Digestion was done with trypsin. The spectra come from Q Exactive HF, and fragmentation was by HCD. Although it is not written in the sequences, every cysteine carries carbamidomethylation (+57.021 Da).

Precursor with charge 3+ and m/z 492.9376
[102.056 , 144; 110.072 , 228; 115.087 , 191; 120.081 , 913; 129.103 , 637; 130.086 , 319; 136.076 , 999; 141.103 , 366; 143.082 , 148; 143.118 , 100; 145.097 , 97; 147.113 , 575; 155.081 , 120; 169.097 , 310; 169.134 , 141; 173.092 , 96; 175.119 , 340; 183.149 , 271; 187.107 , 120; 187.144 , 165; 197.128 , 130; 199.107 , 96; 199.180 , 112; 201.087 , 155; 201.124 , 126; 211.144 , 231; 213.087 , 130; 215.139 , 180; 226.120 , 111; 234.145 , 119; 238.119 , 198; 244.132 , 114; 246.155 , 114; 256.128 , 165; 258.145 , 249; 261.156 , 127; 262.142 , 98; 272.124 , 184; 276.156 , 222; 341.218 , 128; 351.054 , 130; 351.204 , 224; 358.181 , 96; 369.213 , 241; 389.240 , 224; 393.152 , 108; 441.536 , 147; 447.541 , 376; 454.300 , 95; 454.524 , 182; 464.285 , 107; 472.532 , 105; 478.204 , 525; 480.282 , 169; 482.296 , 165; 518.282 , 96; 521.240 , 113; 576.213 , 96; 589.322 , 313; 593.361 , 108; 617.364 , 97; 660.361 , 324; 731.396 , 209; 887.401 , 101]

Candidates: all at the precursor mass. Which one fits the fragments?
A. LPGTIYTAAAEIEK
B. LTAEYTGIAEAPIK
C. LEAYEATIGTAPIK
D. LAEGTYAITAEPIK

A.

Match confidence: firm, 99%
Interpreted peaks: 102.056 imm E, 129.103 y1-H2O, 130.086 y1-NH3, 136.076 imm Y, 147.113 y1, 183.149 a2, 211.144 b2, 226.120 int TAA-H2O, 238.119 int PGT-H2O, 244.132 int TAA, 256.128 int PGT, 258.145 y2-H2O, 272.124 int AAE, 276.156 y2, 341.218 a4, 351.204 b4-H2O, 369.213 b4, 389.240 y3, 454.300 a5, 464.285 b5-H2O, 482.296 b5, 518.282 y4, 589.322 y5, 660.361 y6, 731.396 y7